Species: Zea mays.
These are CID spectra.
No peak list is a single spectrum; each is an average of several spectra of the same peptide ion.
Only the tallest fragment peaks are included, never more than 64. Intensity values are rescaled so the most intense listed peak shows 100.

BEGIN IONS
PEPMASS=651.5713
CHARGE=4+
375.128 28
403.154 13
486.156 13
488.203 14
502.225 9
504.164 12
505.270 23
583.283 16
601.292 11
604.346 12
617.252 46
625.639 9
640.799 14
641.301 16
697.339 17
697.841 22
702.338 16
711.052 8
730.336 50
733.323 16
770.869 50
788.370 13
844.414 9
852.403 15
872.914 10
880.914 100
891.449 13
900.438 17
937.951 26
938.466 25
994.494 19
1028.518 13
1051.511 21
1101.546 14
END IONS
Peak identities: y5 (505.270), y6 +V (604.346), y9 +GTE (891.449), y10 +H (1028.518), y11++ +H (583.283), y12++ +D (640.799), y13++ +I (697.339), y14++ +F (770.869), y15++ +Y (852.403), y16++ +G (880.914), y19++ +DII (1051.511), b3 +IEC[Carbamidomethyl] (403.154), b4 +V (502.225), b5 +D (617.252), b6 +I (730.336), b8 +IG (900.438), b13++ (788.370), a6 (702.338), int. C[Carbamidomethyl]VD (375.128), int. EC[Carbamidomethyl]VD (504.164), y12++ isotope (641.301), y13++ isotope (697.841)
Top candidate: IEC[Carbamidomethyl]VDIIGYFIDHHGTEVGGLMK [firm]